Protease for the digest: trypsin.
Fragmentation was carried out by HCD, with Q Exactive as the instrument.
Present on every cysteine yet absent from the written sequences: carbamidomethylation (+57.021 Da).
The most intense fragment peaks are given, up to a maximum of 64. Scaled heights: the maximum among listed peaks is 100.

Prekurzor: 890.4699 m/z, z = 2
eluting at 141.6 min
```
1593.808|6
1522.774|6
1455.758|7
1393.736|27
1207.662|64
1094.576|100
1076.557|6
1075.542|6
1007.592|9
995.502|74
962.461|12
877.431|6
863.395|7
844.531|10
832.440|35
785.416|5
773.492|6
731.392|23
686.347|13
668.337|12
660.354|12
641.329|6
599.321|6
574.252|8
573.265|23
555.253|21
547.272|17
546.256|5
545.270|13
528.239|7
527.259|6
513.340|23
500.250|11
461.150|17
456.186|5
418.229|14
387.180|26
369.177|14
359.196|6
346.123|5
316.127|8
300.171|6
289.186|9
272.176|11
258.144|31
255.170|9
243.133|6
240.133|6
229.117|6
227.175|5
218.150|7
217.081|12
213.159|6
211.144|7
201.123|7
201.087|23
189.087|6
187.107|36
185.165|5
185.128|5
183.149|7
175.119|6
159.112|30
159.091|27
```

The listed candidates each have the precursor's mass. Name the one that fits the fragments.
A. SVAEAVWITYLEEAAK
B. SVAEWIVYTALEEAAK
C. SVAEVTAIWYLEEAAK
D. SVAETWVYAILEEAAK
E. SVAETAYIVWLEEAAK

Final answer: B, SVAEWIVYTALEEAAK. The counts of b and y ions that match are 11 for A, 18 for B, 11 for C, 11 for D and 11 for E.

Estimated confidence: fairly high, 90%
Fragment matches:
* 1094.576 = y10
* 995.502 = y9
* 1207.662 = y11
* 187.107 = b2
* 832.440 = y8
* 258.144 = b3
* 159.112 = a2
* 1393.736 = y12
* 159.091 = imm W
* 201.087 = int. AE
* 731.392 = y7
* 573.265 = b5
* 555.253 = b5-H2O
* 547.272 = y5
* 369.177 = b4-H2O
* 418.229 = y4
* 686.347 = b6
* 545.270 = a5
* 668.337 = b6-H2O
* 660.354 = y6
* 272.176 = int. WI-CO
* 500.250 = int. AEWI
* 289.186 = y3
* 316.127 = int. EW
* 218.150 = y2
* 201.123 = y2-NH3
* 1593.808 = y14
* 1076.557 = y10-H2O
* 300.171 = int. WI
* 243.133 = int. LE
* 213.159 = int. IV
* 240.133 = b3-H2O
* 1522.774 = y13
* 785.416 = b7
* 185.128 = int. AL
* 185.165 = int. IV-CO